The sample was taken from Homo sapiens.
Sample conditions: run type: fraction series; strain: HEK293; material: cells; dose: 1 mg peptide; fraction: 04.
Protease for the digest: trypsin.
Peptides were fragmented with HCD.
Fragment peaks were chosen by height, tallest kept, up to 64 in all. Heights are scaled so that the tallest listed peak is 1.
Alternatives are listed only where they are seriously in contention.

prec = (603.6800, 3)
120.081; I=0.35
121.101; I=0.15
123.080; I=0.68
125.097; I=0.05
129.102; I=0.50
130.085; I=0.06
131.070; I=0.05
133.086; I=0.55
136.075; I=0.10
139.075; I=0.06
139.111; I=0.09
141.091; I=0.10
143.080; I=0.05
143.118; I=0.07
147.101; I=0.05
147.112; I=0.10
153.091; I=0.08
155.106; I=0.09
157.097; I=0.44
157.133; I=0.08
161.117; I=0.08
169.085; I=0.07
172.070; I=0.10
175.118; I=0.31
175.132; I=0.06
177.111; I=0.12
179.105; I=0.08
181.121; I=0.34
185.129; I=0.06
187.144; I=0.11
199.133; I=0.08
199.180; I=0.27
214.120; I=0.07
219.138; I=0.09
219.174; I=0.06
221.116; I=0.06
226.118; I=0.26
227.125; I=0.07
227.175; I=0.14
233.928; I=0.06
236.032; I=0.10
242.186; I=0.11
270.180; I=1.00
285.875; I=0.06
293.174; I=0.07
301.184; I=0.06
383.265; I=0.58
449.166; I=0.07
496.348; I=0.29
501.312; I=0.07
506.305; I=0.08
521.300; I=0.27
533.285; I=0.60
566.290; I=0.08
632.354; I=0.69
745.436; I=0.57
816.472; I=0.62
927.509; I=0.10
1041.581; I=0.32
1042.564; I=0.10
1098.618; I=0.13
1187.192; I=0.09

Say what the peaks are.
| m/z | ion |
|---|---|
| 129.102 | a1 |
| 157.097 | b1 |
| 157.133 | int LA-CO |
| 175.118 | y1 |
| 185.129 | int LA |
| 199.180 | int II-CO |
| 214.120 | int VN |
| 226.118 | int PQ |
| 227.175 | int II |
| 242.186 | a2 |
| 270.180 | b2 |
| 383.265 | b3 |
| 496.348 | b4 |
| 521.300 | y9²⁺ |
| 533.285 | y4 |
| 632.354 | y5 |
| 745.436 | y6 |
| 816.472 | y7 |
| 927.509 | y8-NH3 |
| 1041.581 | y9 |
| 1098.618 | y10 |

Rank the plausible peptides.
[Carbamyl]-LIILASGGPQALVNIMR 0.90

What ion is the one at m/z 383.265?
The ion b3 accounts for m/z 383.265: the first 3 residues (LII), charge 1+.

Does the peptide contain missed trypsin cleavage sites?
It has none.